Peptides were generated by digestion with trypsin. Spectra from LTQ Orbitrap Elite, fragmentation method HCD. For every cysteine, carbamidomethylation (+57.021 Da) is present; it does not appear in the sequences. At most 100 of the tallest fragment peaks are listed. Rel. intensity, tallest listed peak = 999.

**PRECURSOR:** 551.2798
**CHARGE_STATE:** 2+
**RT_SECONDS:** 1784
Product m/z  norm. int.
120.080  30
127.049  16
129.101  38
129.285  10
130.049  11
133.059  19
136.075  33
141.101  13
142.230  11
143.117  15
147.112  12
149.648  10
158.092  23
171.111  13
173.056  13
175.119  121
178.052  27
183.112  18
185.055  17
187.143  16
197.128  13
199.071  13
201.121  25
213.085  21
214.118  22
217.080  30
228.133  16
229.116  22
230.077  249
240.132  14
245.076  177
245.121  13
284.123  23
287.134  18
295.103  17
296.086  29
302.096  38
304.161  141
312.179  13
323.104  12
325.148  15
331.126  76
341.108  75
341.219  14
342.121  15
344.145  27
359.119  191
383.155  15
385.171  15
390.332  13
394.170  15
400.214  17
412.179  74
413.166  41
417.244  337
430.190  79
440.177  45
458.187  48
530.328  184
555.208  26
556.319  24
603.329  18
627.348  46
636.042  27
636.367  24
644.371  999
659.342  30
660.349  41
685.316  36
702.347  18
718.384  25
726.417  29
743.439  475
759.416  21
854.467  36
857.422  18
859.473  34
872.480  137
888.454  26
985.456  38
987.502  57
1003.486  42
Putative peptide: GGDEVNIIER (0.99)
Modified residues: none | Theoretical neutral mass: 1100.5462 Da | Error: -1.0 ppm | Bonds covered: 8 of 9 | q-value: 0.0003 | Measured neutral mass: 1100.545 Da
Peaks accounted for: y1 = 175.119 | y2 = 304.161 | y3 = 417.244 | y4 = 530.328 | y5 = 644.371 | y6 = 743.439 | y7 = 872.480 | y8 = 987.502 | b3 = 230.077 | b4 = 359.119 | b5 = 458.187 | b7 = 685.316 | y1-NH3 = 158.092 | y2-NH3 = 287.134 | y3-NH3 = 400.214 | y5-NH3 = 627.348 | y6-NH3 = 726.417 | y7-H2O = 854.467 | b4-H2O = 341.108 | b5-H2O = 440.177 | b6-NH3 = 555.208 | a4 = 331.126 | a5 = 430.190 | GD internal = 173.056 | EV-CO internal = 201.121 | VN internal = 214.118 | DE-CO internal = 217.080 | NI internal = 228.133 | EV internal = 229.116 | DE internal = 245.076 | GDE internal = 302.096 | NII internal = 341.219 | DEV internal = 344.145